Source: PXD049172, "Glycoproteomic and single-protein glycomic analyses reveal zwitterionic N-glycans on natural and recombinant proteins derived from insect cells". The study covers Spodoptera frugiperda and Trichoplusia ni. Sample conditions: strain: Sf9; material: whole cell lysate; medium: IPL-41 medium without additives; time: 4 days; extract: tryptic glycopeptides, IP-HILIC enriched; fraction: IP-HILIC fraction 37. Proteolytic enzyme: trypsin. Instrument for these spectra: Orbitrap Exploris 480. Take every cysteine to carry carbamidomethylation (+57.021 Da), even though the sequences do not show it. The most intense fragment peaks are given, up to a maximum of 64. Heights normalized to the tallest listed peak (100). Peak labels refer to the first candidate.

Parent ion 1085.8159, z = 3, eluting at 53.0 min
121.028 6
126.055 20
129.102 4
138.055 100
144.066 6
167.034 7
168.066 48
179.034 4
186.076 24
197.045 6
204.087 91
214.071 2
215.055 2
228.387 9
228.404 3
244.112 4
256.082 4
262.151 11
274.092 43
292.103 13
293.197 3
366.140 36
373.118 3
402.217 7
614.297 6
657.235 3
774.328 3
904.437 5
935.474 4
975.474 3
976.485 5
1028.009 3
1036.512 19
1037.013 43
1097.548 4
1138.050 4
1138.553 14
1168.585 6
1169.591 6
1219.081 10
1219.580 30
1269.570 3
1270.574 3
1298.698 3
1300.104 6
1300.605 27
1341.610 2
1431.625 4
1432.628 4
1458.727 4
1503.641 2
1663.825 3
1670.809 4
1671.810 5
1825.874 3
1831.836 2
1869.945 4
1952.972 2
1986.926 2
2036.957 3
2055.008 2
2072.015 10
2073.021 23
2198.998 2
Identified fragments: oxonium HexNAc fragment (138.055), oxonium HexNAc fragment (144.066), oxonium HexNAc-2H2O (168.066), oxonium HexNAc-H2O (186.076), oxonium HexNAc (204.087), y2 (262.151), oxonium NeuAc-H2O (274.092), oxonium NeuAc (292.103), oxonium HexHexNAc (366.140), int. CPD (373.118), b3 (402.217), b5 (614.297), oxonium HexHexNAcNeuAc (657.235), b6 (774.328), Y1^2 (1036.512), Y1^2+i (1037.013), b9 (1097.548), Y2^2 (1138.050), b10 (1168.585), b10+i (1169.591), Y3^2 (1219.081), Y3^2+i (1219.580), Y4^2 (1300.104), Y1 (2072.015), Y1+i (2073.021)
Sequence: KLCPDCPLLAPLN[Glycan:HexNAc3Hex3NeuAc1]DSR [0.90]
Mods: an N-glycan of composition HexNAc3Hex3NeuAc1 on N13
Chemical formula: C132H219N27O63S2
Calculated mass: 3254.4204 Da
Mass error: +1.7 ppm
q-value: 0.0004
Organism: Bos taurus